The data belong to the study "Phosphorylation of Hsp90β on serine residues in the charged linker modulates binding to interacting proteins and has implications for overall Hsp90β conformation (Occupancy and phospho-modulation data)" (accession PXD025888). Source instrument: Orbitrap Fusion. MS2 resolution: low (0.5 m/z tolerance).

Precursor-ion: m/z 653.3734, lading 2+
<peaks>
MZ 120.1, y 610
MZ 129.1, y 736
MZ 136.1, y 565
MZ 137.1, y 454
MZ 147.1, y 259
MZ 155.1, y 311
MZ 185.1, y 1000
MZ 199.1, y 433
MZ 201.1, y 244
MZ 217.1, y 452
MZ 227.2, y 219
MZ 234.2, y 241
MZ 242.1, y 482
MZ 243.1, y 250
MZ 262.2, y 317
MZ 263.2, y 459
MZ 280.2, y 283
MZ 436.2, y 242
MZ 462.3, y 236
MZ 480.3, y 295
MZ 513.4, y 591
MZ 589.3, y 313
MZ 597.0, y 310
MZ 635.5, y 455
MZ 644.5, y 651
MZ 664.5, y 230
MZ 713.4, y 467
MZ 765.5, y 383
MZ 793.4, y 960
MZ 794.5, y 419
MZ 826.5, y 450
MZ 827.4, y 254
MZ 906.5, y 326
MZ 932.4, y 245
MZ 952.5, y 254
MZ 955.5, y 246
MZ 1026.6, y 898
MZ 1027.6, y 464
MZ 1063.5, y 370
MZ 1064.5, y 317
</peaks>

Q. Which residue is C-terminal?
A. Arginine, R.

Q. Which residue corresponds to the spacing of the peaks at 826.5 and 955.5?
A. Measured gap 129.0 versus residue mass 129.0: a match to glutamate (E).

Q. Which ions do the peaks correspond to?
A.
  185.1 y1 +R(+10)
  513.4 y4 +IQS
  713.4 y6 +AE
  826.5 y7 +I
  955.5 y8 +E
  1026.6 y9 +A
  597.0 y10++ +R(+10)
  280.2 b2 +LR(+10)
  480.3 b4 +AE
  664.5 b6 +IA
  793.4 b7 +E
  906.5 b8 +I
  262.2 b2-H2O
  263.2 b2-NH3
  462.3 b4-H2O
  644.5 precursor-H2O++
  794.5 b7 iso1
  827.4 y7 iso1
  1027.6 y9 iso1

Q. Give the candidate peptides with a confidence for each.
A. LR(+10)AEIAEIQSR(+10)
Match probability: 99%

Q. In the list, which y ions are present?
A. y1, y4, y6, y7, y8, y9 and y10.